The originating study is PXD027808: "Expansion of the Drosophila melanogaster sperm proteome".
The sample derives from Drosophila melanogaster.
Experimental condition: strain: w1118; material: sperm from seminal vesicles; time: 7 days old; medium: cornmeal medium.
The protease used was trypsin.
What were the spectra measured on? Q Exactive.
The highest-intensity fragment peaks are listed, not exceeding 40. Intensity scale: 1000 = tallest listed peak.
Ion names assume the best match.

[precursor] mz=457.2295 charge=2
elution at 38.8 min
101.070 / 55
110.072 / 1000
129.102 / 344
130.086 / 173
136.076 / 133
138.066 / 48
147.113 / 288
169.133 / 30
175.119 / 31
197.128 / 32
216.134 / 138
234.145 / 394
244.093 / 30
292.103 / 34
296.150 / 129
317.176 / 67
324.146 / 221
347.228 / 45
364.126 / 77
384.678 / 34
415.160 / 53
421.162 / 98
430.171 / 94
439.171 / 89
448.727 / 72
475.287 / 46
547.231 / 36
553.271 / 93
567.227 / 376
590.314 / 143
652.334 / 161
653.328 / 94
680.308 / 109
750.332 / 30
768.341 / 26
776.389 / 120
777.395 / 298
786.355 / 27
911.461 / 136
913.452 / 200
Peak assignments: 147.113 [y1+], 234.145 [y2+], 347.228 [y3+], 475.287 [y4+], 590.314 [y5+], 776.389 [y6+], 324.146 [b2+], 439.171 [b3+], 567.227 [b4+], 680.308 [b5+], 129.102 [y1-H2O+], 130.086 [y1-NH3+], 216.134 [y2-H2O+], 421.162 [b3-H2O+], 296.150 [a2+], 913.452 [prec+], 244.093 [int(DQ)], 430.171 [int(WDQ)], 101.070 [immonium Q], 110.072 [immonium H]
Leading candidate: HWDQISK
Estimated probability: 99%
Monoisotopic mass: 912.4454 Da | Precursor mass error: -1.0 ppm | Backbone bonds with an ion: 6 of 6 | Neutral mass: 912.444 Da | Residues whose order the peaks leave open: none